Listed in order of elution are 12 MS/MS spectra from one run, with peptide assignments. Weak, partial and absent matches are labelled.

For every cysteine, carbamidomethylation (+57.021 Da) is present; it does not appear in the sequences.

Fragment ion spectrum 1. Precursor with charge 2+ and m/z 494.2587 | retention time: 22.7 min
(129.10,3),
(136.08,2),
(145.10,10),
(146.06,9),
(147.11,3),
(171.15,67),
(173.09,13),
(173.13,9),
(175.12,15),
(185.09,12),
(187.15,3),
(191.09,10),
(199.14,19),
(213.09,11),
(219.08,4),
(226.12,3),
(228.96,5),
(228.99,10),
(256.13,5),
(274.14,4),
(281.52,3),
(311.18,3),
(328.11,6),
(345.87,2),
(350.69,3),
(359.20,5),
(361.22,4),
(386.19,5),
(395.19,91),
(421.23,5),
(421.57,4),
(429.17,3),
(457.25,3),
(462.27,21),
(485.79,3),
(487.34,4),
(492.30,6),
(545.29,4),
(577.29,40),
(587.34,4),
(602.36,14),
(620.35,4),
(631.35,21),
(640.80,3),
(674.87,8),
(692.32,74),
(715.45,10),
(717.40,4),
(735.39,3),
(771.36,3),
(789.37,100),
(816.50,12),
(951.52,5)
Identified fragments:
175.12 y1
361.22 y3
462.27 y4
577.29 y5
692.32 y6
789.37 y7
395.19 y7++
199.14 b2
771.36 y7-H2O
386.19 y7-H2O++
171.15 a2
185.09 internal-PD-CO
213.09 internal-PD
328.11 internal-PDD
Best candidate: VVPDDTSVR 98%

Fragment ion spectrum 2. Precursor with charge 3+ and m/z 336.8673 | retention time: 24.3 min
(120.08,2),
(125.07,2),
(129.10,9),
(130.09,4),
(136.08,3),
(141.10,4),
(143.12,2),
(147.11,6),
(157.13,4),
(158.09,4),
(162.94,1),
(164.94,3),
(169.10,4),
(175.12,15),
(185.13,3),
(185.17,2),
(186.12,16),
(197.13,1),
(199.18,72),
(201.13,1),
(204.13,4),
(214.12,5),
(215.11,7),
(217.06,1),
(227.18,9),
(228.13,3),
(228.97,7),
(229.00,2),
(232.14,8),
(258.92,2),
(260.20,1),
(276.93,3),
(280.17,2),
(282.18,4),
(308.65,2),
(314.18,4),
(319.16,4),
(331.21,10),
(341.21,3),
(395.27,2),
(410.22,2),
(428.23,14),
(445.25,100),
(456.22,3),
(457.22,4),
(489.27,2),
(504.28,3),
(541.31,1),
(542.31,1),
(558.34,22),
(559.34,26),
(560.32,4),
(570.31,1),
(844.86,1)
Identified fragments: -
Best candidate: unassigned

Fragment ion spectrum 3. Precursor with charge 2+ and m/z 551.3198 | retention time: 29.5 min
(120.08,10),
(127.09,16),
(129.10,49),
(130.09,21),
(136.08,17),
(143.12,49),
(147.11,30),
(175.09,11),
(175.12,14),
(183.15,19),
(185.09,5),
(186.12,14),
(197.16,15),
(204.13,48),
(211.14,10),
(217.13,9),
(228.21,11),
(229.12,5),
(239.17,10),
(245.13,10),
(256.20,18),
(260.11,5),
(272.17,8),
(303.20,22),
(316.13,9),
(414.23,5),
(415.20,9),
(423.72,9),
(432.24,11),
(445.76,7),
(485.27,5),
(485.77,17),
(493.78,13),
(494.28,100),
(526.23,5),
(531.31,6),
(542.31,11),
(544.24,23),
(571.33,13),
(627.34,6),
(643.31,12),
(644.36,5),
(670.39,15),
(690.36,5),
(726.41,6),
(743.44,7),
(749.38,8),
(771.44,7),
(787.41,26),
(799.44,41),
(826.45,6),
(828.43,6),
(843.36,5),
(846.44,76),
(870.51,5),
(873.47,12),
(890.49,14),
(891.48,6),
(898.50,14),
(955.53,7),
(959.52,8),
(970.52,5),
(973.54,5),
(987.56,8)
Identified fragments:
147.11 y1
204.13 y2
303.20 y3
432.24 y4
973.54 y9
670.39 b6
799.44 b7
898.50 b8
955.53 b9
129.10 y1-H2O
130.09 y1-NH3
186.12 y2-H2O
414.23 y4-H2O
771.44 a7
870.51 a8
542.31 precursor-H2O++
316.13 internal-PSM
Best candidate: KLPSMIEVGK 85%

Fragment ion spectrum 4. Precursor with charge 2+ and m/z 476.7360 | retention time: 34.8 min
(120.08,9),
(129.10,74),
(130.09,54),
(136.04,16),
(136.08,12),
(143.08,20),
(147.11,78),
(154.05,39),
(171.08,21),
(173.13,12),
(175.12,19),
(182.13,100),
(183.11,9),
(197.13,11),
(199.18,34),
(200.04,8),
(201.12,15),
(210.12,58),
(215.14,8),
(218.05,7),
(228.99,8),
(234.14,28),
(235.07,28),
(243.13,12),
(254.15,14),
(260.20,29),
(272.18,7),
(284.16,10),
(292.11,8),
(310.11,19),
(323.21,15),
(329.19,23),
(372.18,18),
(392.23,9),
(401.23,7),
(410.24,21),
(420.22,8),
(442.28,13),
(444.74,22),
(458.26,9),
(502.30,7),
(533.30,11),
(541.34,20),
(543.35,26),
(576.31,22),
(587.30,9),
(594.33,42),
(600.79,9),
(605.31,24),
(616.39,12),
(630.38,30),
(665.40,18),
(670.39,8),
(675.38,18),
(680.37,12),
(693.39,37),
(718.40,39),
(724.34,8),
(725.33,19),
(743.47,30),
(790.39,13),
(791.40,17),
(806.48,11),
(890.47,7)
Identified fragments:
147.11 y1
605.31 y5
718.40 y6
235.07 b2
129.10 y1-H2O
130.09 y1-NH3
458.26 y4-H2O
587.30 y5-H2O
171.08 b2-CH4SO
284.16 b3-CH4SO
444.74 precursor-CH4SO++
Best candidate: M[Oxidation]SIEISEK 55%

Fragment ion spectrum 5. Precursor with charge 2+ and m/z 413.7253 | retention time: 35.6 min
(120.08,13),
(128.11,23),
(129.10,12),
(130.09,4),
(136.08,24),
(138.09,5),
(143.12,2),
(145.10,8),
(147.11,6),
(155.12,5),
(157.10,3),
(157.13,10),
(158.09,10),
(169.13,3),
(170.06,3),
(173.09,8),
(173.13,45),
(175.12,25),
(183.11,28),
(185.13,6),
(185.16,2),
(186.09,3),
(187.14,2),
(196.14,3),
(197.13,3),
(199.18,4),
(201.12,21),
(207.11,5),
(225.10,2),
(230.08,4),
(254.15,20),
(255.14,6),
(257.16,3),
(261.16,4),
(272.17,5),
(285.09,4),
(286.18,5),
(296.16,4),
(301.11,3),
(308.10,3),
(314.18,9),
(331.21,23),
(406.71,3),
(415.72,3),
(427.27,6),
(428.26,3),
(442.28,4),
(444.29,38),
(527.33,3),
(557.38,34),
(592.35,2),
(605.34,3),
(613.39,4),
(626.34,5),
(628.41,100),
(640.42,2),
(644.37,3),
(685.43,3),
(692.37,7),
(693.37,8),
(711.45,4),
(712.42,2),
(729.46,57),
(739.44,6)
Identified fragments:
147.11 y1
261.16 y3
592.35 y6
129.10 y1-H2O
130.09 y1-NH3
207.11 a2
120.08 immonium F
136.08 immonium Y
Best candidate: YAFAIGGK 25%

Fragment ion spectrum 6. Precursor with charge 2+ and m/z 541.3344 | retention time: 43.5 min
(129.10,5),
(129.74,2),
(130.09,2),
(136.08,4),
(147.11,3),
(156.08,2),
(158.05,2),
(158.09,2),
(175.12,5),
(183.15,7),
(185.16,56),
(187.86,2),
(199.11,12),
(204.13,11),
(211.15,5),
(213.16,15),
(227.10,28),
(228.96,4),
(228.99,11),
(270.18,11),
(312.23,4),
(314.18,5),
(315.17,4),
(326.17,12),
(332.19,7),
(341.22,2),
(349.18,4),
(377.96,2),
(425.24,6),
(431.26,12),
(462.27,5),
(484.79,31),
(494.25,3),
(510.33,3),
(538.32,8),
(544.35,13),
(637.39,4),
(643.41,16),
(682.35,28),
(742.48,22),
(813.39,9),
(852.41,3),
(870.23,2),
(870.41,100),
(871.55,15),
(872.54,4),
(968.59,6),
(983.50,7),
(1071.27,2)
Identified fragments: -
Best candidate: none found
Part of the spectrum fits: VIGMGYLSSR/2 at m/z 541.79, with y1 175.12, b2 213.16, b3 270.18, y3 349.18, y4 462.27, y6 682.35, y7 813.39, y8 870.41, y9 983.50

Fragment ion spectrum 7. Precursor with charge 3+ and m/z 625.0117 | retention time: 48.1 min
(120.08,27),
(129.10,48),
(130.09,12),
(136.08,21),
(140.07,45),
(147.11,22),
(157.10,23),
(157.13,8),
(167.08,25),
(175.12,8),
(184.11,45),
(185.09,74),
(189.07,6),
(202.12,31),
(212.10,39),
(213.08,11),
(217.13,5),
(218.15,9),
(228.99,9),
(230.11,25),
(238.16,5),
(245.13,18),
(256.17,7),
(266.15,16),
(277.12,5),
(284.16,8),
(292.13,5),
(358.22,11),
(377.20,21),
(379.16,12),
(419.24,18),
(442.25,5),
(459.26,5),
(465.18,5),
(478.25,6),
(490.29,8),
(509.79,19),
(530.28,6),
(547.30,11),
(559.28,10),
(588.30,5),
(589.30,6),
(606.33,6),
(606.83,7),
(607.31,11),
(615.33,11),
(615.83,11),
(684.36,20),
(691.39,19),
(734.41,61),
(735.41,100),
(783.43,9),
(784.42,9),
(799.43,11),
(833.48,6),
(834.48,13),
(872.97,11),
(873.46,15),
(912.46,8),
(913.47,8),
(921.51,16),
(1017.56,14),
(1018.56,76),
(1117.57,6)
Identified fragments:
147.11 y1
218.15 y2
691.39 y12++
799.43 y14++
872.97 y15++
129.10 y1-H2O
130.09 y1-NH3
834.48 y8-H2O
120.08 immonium F
136.08 immonium Y
873.46 y15++ iso1
Best candidate: KFTDYRPLSITLGYAK 80%

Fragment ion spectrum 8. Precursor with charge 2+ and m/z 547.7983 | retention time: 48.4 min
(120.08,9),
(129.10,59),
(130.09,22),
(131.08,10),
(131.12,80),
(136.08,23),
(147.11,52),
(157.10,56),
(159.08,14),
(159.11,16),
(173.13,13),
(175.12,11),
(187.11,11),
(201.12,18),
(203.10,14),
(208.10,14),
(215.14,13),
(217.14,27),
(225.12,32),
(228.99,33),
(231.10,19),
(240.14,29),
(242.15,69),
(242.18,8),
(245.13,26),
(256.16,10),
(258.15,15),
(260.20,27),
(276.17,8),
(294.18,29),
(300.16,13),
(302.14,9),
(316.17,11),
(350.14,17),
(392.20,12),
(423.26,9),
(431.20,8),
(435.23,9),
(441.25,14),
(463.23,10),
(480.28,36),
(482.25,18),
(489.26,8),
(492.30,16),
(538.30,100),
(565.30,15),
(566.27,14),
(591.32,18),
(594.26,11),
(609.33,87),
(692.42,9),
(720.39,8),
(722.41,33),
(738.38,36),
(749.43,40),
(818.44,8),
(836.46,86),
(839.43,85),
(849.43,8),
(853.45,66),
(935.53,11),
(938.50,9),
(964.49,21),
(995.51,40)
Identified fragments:
147.11 y1
294.18 y2
441.25 y3
538.30 y4
609.33 y5
738.38 y6
839.43 y7
938.50 y8
995.51 y9
157.10 b2
256.16 b3
130.09 y1-NH3
276.17 y2-H2O
489.26 y9-H2O++
129.10 a2
240.14 internal-GVT-H2O
258.15 internal-GVT
302.14 internal-TEA
316.17 internal-APF
120.08 immonium F
Best candidate: VGVTEAPFFK 99%

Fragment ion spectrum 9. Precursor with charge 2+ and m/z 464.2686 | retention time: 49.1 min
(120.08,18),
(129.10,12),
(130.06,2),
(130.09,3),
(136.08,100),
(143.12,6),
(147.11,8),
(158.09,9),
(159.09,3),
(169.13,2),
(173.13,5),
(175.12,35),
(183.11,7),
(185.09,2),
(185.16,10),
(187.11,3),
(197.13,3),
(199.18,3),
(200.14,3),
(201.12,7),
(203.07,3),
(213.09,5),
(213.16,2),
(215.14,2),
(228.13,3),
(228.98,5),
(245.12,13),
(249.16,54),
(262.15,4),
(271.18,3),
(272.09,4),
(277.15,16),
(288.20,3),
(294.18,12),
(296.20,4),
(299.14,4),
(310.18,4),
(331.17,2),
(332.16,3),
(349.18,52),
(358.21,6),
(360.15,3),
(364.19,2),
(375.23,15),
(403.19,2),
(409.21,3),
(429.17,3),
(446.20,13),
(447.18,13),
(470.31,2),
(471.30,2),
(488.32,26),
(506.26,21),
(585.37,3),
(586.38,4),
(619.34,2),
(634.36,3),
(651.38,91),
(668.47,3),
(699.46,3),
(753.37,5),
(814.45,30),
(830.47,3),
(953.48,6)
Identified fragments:
175.12 y1
288.20 y2
375.23 y3
488.32 y4
651.38 y5
814.45 y6
277.15 b2
158.09 y1-NH3
271.18 y2-NH3
358.21 y3-NH3
470.31 y4-H2O
471.30 y4-NH3
634.36 y5-NH3
249.16 a2
173.13 internal-LS-CO
183.11 internal-LS-H2O
201.12 internal-LS
364.19 internal-YLS
136.08 immonium Y
Best candidate: LYYLSLR 98%

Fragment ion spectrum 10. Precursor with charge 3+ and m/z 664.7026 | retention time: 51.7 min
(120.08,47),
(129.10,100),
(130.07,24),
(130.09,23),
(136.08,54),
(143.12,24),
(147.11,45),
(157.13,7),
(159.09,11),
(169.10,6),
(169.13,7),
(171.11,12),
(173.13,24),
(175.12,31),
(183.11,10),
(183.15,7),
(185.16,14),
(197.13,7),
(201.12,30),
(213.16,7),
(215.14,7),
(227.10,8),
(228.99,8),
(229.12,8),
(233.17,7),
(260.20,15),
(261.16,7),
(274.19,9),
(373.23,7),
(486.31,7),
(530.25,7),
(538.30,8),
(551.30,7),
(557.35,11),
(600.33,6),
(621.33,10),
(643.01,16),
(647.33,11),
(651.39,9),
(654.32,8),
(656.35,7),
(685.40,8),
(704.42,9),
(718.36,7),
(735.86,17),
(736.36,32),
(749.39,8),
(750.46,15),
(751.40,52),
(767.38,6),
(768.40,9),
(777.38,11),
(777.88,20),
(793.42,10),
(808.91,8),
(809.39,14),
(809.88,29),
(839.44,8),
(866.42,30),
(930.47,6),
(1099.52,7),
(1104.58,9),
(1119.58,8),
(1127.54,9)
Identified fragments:
175.12 y1
274.19 y2
538.30 y4
651.39 y5
750.46 y6
136.08 immonium Y
Best candidate: KLNVNPEYNGIVIYTVR 75%

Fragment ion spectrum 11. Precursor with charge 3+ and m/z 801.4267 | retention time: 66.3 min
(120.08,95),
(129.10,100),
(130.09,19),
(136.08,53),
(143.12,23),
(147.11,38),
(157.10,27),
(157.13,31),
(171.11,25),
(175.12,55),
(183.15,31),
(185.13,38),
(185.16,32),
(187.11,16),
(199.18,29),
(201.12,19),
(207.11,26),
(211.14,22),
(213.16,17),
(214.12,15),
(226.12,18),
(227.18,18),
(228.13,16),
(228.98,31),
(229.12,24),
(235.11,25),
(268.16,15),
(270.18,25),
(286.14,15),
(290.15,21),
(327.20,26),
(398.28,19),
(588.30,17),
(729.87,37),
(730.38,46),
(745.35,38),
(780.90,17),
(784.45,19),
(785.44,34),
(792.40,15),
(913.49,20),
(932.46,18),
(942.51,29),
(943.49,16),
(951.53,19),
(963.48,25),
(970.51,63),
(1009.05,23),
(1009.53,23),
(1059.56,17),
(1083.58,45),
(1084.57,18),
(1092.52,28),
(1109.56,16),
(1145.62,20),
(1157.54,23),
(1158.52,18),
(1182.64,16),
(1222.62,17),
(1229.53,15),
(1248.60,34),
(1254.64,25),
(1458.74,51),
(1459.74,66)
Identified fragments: -
Best candidate: no reliable match
Part of the spectrum fits: GVLGVIDGMTPLGVESESDIKER/3 at m/z 801.08, with b2 157.10, y1 175.12, b3 270.18, b4 327.20, b10 943.49, y8 963.48, y9 1092.52, y11 1248.60, y13 1458.74

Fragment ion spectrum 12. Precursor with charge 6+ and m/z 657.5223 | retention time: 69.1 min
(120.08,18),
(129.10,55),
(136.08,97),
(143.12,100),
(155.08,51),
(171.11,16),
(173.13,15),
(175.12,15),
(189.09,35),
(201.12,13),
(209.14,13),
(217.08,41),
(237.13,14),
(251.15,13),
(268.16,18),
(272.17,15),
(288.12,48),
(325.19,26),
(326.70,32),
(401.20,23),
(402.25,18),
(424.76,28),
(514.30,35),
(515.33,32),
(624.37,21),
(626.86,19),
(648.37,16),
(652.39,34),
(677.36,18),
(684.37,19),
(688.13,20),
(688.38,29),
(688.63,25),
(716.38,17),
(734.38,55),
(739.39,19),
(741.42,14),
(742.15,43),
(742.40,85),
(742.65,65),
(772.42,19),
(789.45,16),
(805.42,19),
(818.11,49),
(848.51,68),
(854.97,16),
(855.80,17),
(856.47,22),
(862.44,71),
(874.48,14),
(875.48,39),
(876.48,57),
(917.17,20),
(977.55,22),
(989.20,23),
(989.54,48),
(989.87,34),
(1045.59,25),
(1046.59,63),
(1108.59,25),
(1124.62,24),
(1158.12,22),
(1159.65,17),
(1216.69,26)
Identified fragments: -
Best candidate: unknown

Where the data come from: The sample: organism: Metallosphaera javensis; material: whole cells; treatment: none (host monoculture). Proteins were digested with trypsin. Fragmentation was carried out by HCD, with Orbitrap Exploris 480 as the instrument.